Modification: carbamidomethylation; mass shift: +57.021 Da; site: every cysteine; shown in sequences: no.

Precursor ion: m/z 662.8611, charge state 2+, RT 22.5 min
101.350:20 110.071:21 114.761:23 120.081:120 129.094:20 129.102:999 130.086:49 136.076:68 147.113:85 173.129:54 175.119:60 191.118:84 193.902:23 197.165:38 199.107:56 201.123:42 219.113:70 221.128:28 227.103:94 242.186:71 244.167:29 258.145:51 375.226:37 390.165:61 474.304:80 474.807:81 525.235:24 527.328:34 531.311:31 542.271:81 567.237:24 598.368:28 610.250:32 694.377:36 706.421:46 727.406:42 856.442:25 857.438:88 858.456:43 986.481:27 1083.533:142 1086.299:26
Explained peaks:
129.102 y1-H2O
130.086 y1-NH3
136.076 Imm-Y
147.113 y1
242.186 b2
258.145 y2-H2O
375.226 y3
390.165 int(PEY)
531.311 y5
542.271 y9(2+)
610.250 int(PEYYG)
694.377 y6
857.438 y7
986.481 y8
1083.533 y9
Possible identities:
1) LKPEYYGVVEK (confidence 99%)
Modified residues: none
Share of listed intensity explained: 60%
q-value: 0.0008
From protein: Pigment epithelium-derived factor (LOC106603571, A0A1S3RKU6)
Residues: 203-213
Organism: Salmo salar
Measured neutral mass: 1323.708 Da
Order not shown by the fragments: L1-K2, G7-V8, V9-E10

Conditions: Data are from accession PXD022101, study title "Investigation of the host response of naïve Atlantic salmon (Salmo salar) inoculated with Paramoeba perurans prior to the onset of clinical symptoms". Taxonomy: Salmo salar. Sample conditions: material: blood serum. The proteins had been digested by trypsin. Fragmentation: HCD; instrument: Q Exactive.